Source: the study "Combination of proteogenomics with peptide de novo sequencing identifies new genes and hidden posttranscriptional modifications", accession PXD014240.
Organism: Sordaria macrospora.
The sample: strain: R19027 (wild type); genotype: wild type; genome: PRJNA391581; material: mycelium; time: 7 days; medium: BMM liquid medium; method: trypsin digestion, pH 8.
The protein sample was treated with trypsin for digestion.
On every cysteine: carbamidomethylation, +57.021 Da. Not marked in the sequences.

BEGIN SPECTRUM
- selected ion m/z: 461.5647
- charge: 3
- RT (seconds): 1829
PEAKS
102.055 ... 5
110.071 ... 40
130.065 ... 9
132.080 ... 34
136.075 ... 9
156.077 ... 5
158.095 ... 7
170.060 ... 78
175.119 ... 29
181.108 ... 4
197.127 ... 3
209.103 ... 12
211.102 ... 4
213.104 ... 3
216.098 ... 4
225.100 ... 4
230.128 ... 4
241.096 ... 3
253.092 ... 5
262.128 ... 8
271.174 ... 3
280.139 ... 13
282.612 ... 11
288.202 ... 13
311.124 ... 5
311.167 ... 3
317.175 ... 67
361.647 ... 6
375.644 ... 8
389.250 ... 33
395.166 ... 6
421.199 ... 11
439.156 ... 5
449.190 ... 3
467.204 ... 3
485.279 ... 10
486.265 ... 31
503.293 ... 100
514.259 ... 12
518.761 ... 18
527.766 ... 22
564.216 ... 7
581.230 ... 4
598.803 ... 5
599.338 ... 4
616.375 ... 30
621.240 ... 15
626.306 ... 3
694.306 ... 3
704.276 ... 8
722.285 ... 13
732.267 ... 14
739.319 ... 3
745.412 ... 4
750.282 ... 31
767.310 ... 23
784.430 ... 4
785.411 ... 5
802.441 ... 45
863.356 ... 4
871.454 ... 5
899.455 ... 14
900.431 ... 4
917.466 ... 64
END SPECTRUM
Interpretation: WAAHN[Deamidated]GEINTLR (confidence 0.98)
Modified residues: deamidation on N5; Chemical formula: C60H91N19O19; Calculated mass: 1381.6739 Da; Precursor mass error: -1.1 ppm; Bond coverage: 10 of 11; Observed mass: 1381.672 Da; Stretches of unproven order: none
Explained peaks: 102.055 is imm(E) | 110.071 is imm(H) | 158.095 is y1-NH3 | 175.119 is y1 | 181.108 is int(AH-CO) | 209.103 is int(AH) | 216.098 is int(NT) | 225.100 is int(HN[Deamidated]-CO) | 230.128 is a2 | 253.092 is int(HN[Deamidated]) | 271.174 is y2-NH3 | 280.139 is int(AAH) | 282.612 is b5-NH3 2+ | 288.202 is y2 | 311.124 is b6-NH3 2+ | 375.644 is b7-NH3 2+ | 389.250 is y3 | 395.166 is int(AAHN[Deamidated]) | 439.156 is int(HN[Deamidated]GE) | 485.279 is y4-H2O | 486.265 is y4-NH3 | 503.293 is y4 | 518.761 is y9-H2O 2+ | 527.766 is y9 2+ | 564.216 is b5-NH3 | 598.803 is y11 2+ | 616.375 is y5 | 621.240 is b6-NH3 | 739.319 is a7 | 745.412 is y6 | 750.282 is b7-NH3 | 767.310 is b7 | 784.430 is y7-H2O | 785.411 is y7-NH3 | 802.441 is y7 | 899.455 is y8-H2O | 917.466 is y8